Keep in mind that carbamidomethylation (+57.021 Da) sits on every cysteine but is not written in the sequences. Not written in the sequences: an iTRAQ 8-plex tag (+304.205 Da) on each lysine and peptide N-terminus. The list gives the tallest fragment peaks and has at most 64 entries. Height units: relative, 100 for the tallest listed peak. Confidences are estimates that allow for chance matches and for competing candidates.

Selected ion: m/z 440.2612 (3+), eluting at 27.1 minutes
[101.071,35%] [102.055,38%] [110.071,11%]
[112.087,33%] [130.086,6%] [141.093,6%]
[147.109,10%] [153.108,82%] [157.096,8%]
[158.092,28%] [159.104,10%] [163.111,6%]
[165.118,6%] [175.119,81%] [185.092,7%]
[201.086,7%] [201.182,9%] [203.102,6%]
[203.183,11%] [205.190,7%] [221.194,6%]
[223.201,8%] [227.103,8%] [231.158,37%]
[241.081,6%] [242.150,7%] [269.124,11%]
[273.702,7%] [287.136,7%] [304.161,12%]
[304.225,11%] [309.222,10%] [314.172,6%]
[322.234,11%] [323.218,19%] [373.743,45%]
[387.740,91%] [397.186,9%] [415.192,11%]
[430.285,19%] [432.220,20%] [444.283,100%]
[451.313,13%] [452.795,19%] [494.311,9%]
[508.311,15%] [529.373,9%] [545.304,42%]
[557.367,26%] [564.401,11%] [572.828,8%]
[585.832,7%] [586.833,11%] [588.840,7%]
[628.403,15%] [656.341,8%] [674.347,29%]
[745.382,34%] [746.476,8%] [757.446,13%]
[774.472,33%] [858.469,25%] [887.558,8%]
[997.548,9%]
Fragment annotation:
Imm-Q	101.071
Imm-E	102.055
Imm-R-17	112.087
y1-17	158.092
y1	175.119
AE internal	201.086
b1^2	231.158
LQ internal	242.150
y2-17	287.136
y2	304.161
LAE internal	314.172
b3^2	323.218
b4^2	387.740
y3-17	415.192
y3	432.220
b5^2	444.283
b6^2	508.311
y4	545.304
b2-17	557.367
b7^2	572.828
b3-17	628.403
y5-18	656.341
y5	674.347
y6	745.382
a4	746.476
b4-17	757.446
b4	774.472
y7	858.469
b5	887.558
Rank 1: RLAELQER, 99%
Modified residues: only the fixed ones
Chemical formula: C49[13C]7H99N18[15N]O17
Precursor mass error: -4.1 ppm
Matched intensity: 65%
Bond coverage: 7 of 7
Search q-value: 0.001
Measured neutral mass: 1317.762 Da

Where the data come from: The sample was taken from Capra hircus. Sample conditions: strain: Anhui white goat; material: ovary; itraq mix: prepubertal and pubertal ovaries. The protease here was trypsin. Instrument used: Q Exactive HF.